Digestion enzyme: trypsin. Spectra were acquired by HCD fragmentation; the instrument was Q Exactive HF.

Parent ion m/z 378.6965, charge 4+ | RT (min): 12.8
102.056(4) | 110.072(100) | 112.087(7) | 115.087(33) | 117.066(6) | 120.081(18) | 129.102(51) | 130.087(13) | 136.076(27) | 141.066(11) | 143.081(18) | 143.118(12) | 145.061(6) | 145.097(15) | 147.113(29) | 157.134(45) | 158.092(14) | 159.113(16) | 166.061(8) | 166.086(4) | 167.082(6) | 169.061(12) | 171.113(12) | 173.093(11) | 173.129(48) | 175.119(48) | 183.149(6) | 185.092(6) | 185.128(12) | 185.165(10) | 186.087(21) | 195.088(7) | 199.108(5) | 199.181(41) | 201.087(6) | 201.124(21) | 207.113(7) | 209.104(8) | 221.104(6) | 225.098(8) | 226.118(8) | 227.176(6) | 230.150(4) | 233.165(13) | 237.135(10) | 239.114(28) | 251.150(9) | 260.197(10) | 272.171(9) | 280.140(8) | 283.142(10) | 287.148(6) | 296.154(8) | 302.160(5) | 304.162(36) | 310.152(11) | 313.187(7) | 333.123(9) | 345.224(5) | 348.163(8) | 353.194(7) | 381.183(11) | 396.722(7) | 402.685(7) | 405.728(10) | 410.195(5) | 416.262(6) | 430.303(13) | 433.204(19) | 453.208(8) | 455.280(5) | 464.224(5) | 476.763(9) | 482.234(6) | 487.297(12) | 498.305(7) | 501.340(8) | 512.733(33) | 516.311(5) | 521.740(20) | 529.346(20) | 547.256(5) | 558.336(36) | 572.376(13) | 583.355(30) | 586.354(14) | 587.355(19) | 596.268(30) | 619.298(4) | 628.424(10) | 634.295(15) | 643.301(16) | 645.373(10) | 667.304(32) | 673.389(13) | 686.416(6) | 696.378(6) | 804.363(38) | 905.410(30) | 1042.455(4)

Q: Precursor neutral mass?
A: It is 1510.757 Da, since (m/z − 1.00728) × 4 gives that value.

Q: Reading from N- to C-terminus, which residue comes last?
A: That is arginine (R).

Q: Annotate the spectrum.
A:
175.119 → y1+
304.162 → y2+
433.204 → y3+
596.268 → y4+
667.304 → y5+
804.363 → y6+
402.685 → y6++
905.410 → y7+
453.208 → y7++
521.740 → y8++
348.163 → y8+++
381.183 → y9+++
410.195 → y10+++
643.301 → y11++
227.176 → b2+
158.092 → y1-NH3+
512.733 → y8-H2O++
634.295 → y11-H2O++
199.181 → a2+
310.152 → int THA
102.056 → Imm-E
110.072 → Imm-H
112.087 → Imm-R-NH3
136.076 → Imm-Y

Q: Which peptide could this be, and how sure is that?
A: LIGSVHTHAYEER
Confidence in the match: confident